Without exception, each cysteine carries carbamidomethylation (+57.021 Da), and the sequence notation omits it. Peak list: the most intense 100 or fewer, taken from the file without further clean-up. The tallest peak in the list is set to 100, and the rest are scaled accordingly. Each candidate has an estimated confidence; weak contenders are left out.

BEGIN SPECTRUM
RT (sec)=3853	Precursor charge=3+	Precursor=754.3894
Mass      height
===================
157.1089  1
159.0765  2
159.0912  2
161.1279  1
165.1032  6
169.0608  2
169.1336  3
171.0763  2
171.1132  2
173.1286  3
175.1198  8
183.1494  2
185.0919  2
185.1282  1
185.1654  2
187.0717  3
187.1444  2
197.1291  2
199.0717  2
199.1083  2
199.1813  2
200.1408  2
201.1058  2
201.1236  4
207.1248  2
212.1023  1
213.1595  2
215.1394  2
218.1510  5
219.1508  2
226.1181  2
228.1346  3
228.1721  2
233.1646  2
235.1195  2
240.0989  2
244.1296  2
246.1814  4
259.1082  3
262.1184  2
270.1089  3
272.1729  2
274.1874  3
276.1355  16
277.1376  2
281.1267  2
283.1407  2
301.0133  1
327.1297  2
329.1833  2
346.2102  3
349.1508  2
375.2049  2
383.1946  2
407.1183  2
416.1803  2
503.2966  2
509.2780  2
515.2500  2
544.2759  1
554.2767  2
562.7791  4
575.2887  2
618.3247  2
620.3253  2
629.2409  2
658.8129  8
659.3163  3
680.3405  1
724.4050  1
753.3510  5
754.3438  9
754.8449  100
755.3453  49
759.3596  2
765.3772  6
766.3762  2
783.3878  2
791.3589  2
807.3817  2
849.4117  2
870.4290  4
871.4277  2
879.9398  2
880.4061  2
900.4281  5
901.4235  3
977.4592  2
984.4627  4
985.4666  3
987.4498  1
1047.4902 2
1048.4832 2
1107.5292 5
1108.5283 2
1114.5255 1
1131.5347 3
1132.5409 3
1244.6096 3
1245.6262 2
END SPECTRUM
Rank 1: FQVKN[Deamidated]GDKVLFNSYGSTEVK
Probability: 95%
Calculated monoisotopic mass: 2260.1376 Da
Matched intensity: 19%
Bonds covered: 11 of 19
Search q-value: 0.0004
Protein match: Co-chaperonin GroES (cpn10, Q1PZK3)
Taxon: Kuenenia stuttgartiensis
Precursor neutral mass: 2260.146 Da
Order not shown by the fragments: F1-Q2, G6-V9, G15-E18, V19-K20
Fragment matches: y(2)+ +VK (246.1814), y(6)+ (620.3253), y(7)+ +Y (783.3878), y(8)+ +S (870.4290), y(9)+ +N (984.4627), y(10)+ +F (1131.5347), y(11)+ +L (1244.6096), y(16)++ (879.9398), b(2)+ +FQ (276.1355), b(3)+ +V (375.2049), b(4)+ +K (503.2966), b(5)+ +N[Deamidated] (618.3247), b(9)++ (509.2780), y(2)-H2O+ (228.1721), y(7)-H2O+ (765.3772), y(7)-H2O++ (383.1946), y(10)-NH3+ (1114.5255), b(2)-NH3+ (259.1082), FNS internal (349.1508), KN[Deamidated]GD internal (416.1803), b(2)+ iso1 (277.1376), y(7)-H2O+ iso1 (766.3762), y(8)+ iso1 (871.4277), y(9)+ iso1 (985.4666), y(10)+ iso1 (1132.5409)

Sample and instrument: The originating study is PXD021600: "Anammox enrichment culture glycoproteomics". Species listed for the study: Candidatus Kuenenia stuttgartensis and Candidatus Brocadia sapporoensis. Sample details: material: enrichment culture biomass. The peptides result from digestion with trypsin. Spectra were recorded on Q Exactive using HCD fragmentation.